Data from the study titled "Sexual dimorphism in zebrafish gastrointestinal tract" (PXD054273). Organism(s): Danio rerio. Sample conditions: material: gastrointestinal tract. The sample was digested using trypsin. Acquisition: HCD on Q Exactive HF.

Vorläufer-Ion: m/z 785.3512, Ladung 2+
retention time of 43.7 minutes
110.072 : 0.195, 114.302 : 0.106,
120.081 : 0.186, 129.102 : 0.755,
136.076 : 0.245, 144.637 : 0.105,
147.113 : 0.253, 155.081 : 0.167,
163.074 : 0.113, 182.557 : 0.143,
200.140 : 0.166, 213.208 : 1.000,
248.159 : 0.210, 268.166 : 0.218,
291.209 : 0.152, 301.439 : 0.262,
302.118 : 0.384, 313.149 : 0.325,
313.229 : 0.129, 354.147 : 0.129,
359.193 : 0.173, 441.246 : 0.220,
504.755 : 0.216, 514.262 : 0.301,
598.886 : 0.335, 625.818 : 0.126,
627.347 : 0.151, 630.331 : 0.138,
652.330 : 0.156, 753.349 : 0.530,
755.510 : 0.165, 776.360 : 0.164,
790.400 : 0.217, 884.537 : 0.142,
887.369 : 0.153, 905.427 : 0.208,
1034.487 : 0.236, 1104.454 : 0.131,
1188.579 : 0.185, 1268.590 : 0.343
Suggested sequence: PGM(ox)SFEDYIHETK [fairly confident, 90%] / P(ox)GMSFEDYIHETK [doubtful, 5%]
Chemical formula: C69H100N16O24S; Monoisotopic mass: 1568.6817 Da; Precursor mass error: +3.9 ppm; Backbone bonds with an ion: 9 of 12; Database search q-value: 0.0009; Source protein: Mucin-5B (muc2.1, A0AC58IXE6); Protein positions: 1437-1449; Measured neutral mass: 1568.688 Da; Residues the ladder does not order: P1-G2, S4-F5, H10-E11
Peaks accounted for (best match):
129.102: y1-H2O
753.349: precursor-CH4SO 2+
302.118: b3
1268.590: y10
514.262: y4
147.113: y1
136.076: imm(Y)
1034.487: y8
790.400: y6
248.159: y2
905.427: y7
110.072: imm(H)
120.081: imm(F)
359.193: y3-H2O
155.081: b2
627.347: y5